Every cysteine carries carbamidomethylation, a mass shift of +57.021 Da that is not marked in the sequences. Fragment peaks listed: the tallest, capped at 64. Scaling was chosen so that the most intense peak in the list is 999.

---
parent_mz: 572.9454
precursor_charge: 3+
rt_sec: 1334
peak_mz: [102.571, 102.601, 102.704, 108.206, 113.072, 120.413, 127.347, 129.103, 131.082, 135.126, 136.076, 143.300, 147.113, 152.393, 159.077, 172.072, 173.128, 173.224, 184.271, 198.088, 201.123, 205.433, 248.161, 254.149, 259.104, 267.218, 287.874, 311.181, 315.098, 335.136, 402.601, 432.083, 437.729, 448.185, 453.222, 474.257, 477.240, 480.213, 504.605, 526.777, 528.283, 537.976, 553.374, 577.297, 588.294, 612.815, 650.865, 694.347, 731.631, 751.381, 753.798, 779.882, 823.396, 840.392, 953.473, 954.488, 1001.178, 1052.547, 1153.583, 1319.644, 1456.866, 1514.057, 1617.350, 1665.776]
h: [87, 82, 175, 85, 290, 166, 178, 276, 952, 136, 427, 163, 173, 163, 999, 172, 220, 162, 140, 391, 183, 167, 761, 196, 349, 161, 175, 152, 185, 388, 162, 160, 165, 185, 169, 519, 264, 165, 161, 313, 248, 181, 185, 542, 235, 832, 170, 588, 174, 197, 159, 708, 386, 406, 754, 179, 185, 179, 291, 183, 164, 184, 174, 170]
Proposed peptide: ASGNYATVIS(+27.99)HNPETK
Reliability: fairly confident
Molecular formula: C73H113N21O27; Explained intensity: 63%; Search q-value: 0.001; Precursor neutral mass: 1715.814 Da
Fragment ions:
147.11 y1
248.16 y2
474.26 y4
588.29 y5
840.39 y7
953.47 y8
477.24 y8++
1052.55 y9
526.78 y9++
1153.58 y10
577.30 y10++
612.82 y11++
694.35 y12++
779.88 y14++
823.40 y15++
159.08 b2
129.10 y1-H2O
198.09 b3-H2O
131.08 a2
172.07 internal GN
173.13 internal TV-CO
201.12 internal TV
259.10 internal SGN
335.14 internal GNY
136.08 Y immonium

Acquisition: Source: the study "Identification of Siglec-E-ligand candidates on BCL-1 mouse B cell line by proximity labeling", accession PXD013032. The sample comes from Mus musculus. Sample details: strain: BCL-1; material: B cell line cells; treatment: Siglec-E-Fc bait; extract: streptavidin-enriched biotinylated proteins; fraction: gel area 5. Protein cleavage by trypsin. These are HCD spectra acquired on Orbitrap Fusion.